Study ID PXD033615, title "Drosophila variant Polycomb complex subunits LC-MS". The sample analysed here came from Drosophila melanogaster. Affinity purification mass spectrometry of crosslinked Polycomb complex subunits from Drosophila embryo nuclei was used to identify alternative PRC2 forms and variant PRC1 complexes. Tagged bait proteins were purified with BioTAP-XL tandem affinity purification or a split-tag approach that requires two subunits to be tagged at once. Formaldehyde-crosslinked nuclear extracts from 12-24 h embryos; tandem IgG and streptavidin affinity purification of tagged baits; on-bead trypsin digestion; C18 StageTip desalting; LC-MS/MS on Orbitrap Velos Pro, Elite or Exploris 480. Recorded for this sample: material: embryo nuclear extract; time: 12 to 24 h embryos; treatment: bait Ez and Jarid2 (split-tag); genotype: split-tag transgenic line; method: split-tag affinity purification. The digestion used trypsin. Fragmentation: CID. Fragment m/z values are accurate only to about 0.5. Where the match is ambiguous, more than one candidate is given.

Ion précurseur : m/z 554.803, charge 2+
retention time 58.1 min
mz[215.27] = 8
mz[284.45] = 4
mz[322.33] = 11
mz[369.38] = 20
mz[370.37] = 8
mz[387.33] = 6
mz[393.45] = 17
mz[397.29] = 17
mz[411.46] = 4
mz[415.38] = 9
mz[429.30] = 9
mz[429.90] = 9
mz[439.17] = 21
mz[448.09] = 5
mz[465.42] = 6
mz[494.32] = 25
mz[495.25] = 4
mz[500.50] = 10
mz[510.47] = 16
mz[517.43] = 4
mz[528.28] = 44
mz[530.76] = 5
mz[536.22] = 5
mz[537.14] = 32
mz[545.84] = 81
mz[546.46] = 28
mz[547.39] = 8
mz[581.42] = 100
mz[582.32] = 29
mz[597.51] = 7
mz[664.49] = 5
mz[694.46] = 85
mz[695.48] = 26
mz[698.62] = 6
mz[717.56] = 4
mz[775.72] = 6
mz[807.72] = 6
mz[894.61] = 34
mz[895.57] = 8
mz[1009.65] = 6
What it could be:
- VDSLLSTAFR (prob. 0.99)
Modified residues: none; Chemical formula: C49H81N13O16; Explained intensity: 76%; From protein: Zinc finger protein jing (jing, Q7KHG2); Taxon: Drosophila melanogaster; Observed mass: 1107.591 Da; Order taken from the database: F9-R10
Fragment assignments: 215.27 is b2, 322.33 is y2, 387.33 is a4, 393.45 is y3, 397.29 is b4-H2O, 415.38 is b4, 448.09 is y8++, 494.32 is y4, 495.25 is y4 iso1, 500.50 is a5, 510.47 is b5-H2O, 528.28 is b5, 545.84 is parent-H2O++, 581.42 is y5, 582.32 is y5 iso1, 597.51 is b6-H2O, 694.46 is y6, 695.48 is y6 iso1, 698.62 is b7-H2O, 807.72 is y7, 894.61 is y8, 895.57 is y8 iso1, 1009.65 is y9